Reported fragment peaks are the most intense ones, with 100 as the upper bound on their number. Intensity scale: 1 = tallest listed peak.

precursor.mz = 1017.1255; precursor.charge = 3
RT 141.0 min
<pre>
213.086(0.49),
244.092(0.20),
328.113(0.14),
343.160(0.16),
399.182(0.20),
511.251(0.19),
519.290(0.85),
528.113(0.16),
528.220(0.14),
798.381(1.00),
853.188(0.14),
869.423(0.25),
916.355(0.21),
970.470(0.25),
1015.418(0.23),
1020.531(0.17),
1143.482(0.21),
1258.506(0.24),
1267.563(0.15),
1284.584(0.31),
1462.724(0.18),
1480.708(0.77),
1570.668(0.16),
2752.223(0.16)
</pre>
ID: SPVDESGDEVQDPDVPVENATAPFFEMK
Estimated probability: 90%
Theoretical neutral mass: 3048.3546 Da
Error: +0.0 ppm
Measured neutral mass: 3048.355 Da
Fragment ions:
  213.09 internal DP
  244.09 internal QD
  328.11 internal DPD
  343.16 internal VQD
  399.18 b_4
  511.25 internal PVENA
  528.22 b_5
  798.38 y_6
  869.42 y_7
  916.36 b_9
  970.47 y_8
  1015.42 b_10
  1143.48 b_11
  1258.51 b_12
  1267.56 y_11-17
  1284.58 y_11
  1462.72 y_13-18
  1480.71 y_13

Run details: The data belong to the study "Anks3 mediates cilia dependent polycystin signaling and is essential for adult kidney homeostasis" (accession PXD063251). Organism(s): Mus musculus. enzyme=trypsin. Instrument used: Q Exactive Plus.